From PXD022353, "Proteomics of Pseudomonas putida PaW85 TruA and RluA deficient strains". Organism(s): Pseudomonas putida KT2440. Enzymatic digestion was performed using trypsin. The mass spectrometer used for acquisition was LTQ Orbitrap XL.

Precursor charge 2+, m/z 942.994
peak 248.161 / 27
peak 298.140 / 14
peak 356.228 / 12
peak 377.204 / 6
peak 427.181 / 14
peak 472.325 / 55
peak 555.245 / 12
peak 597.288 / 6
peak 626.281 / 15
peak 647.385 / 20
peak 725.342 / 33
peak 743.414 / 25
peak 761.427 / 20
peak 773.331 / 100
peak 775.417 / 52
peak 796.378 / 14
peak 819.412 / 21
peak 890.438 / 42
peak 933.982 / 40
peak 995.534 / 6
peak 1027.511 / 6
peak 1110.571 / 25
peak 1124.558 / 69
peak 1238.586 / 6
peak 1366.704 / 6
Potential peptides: {"VKQYKNPHN[Deamidated]GEVIETK": "secure"}
Molecular formula: C83H133N23O27 | Calculated mass: 1883.9741 Da | Share of listed intensity explained: 59% | Bonds covered: 9 of 15 | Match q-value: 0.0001 | Precursor neutral mass: 1883.973 Da | Order not shown by the fragments: V1-Q3, G10-I13, T15-K16
Identified fragments: y2 (248.161), b3 (356.228), y3 (377.204), b5 (647.385), b6-H2O (743.414), b6 (761.427), y7 (775.417), b14²⁺ (819.412), y8 (890.438), parent-H2O²⁺ (933.982), b8 (995.534), y9 (1027.511), b9 (1110.571), y10 (1124.558), y11 (1238.586), y12 (1366.704)